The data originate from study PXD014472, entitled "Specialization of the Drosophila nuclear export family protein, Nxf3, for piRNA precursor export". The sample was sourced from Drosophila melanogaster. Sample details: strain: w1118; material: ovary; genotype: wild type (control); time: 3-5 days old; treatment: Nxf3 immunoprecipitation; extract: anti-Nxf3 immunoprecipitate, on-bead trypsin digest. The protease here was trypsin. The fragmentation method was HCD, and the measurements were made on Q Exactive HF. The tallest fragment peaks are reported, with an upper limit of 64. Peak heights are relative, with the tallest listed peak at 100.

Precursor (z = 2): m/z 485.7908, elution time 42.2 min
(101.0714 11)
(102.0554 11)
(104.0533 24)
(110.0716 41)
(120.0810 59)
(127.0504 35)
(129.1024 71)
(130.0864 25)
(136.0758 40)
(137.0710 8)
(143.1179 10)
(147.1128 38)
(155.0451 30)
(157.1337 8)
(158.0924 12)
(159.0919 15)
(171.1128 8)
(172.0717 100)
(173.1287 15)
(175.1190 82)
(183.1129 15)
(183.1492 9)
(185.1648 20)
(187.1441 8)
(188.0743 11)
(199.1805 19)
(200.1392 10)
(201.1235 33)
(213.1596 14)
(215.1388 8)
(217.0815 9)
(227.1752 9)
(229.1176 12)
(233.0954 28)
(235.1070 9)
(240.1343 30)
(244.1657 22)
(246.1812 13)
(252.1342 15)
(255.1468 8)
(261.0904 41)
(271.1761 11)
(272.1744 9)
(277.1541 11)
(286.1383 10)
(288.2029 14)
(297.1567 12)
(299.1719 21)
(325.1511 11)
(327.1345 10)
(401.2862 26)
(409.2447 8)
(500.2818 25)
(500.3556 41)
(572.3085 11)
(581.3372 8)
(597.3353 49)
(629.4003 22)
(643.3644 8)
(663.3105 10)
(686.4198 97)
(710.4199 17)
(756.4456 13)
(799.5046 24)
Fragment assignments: 175.1190 (y1) | 288.2029 (y2) | 401.2862 (y3) | 500.3556 (y4) | 629.4003 (y5) | 686.4198 (y6) | 799.5046 (y7) | 172.0717 (b2) | 158.0924 (y1-17) | 271.1761 (y2-17) | 155.0451 (b2-17) | 325.1511 (b4-17) | 286.1383 (int(GEV)) | 102.0554 (imm. E)
Possible peptides:
#1 GNLGEVLIR [99%]
Mods: none | Calculated monoisotopic mass: 969.5607 Da | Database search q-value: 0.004 | Protein's organism: Drosophila melanogaster | Observed mass: 969.567 Da | Cleavage: one end was not made by the enzyme | Order taken from the database: G1-N2